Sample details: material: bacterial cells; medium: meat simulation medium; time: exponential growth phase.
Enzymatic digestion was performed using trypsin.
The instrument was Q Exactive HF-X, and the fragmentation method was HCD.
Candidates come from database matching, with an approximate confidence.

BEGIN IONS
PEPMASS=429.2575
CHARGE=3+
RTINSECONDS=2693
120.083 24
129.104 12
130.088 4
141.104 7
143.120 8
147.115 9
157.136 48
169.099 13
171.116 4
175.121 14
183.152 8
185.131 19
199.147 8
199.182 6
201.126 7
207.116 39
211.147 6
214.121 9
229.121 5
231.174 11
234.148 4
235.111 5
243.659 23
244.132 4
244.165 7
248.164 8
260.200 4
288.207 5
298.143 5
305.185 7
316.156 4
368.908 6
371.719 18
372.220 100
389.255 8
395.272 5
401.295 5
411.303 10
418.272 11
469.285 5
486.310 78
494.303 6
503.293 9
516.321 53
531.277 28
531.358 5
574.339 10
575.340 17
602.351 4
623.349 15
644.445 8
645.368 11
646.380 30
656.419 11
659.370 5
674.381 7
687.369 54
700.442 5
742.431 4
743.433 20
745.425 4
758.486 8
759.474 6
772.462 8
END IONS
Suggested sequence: RMTAAVGIPTLR
Match probability: 99%
Theoretical neutral mass: 1284.7336 Da; Explained intensity: 26%; Cleavages seen: 7 of 11
Fragment assignments: 175.121: y1 | 243.659: y4++ | 244.132: internal-TAA | 288.207: y2 | 389.255: y3 | 469.285: y4-NH3 | 486.310: y4 | 531.277: b5 | 656.419: y6 | 659.370: a7 | 687.369: b7